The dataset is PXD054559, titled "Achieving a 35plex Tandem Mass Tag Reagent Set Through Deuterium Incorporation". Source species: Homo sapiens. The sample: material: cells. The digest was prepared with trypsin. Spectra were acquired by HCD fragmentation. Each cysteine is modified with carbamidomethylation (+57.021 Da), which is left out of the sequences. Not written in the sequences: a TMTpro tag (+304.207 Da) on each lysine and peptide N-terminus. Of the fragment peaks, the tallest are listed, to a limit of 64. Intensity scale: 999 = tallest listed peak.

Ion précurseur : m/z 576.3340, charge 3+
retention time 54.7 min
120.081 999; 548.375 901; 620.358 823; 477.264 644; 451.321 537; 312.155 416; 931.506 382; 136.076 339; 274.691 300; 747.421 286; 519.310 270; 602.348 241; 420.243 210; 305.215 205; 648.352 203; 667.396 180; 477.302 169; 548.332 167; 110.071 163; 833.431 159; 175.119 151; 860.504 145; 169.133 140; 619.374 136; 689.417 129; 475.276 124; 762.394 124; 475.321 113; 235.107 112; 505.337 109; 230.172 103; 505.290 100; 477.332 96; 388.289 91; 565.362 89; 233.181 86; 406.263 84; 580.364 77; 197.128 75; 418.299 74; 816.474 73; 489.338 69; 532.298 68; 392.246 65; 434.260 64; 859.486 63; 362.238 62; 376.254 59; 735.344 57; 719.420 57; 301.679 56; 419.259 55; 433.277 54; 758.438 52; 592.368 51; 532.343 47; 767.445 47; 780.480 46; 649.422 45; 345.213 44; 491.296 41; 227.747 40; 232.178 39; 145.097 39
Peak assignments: y1 +K 451.321, y2 +P 548.375, y2^2 274.691, y3 +T 649.422, b1 +D 420.243, b2 +V 519.310, b3 +T 620.358, b5 +PV 816.474, b6 +D 931.506, b3-H2O 602.348, a1 392.246, a3 592.368, internal-PV-CO 169.133, internal-PV 197.128, internal-PVD 312.155, immonium F 120.081, whole tag 305.215
Peptide: DVTPVDFTPK
Est. probability: 0.99
Mods: only the fixed ones | Calculated mass: 1725.9798 Da | Precursor error: +0.2 ppm | From protein: G patch domain-containing protein 1 (GPATCH1, Q9BRR8) | Position in protein: 221-230 | Observed mass: 1725.980 Da | Residues the ladder does not order: P4-V5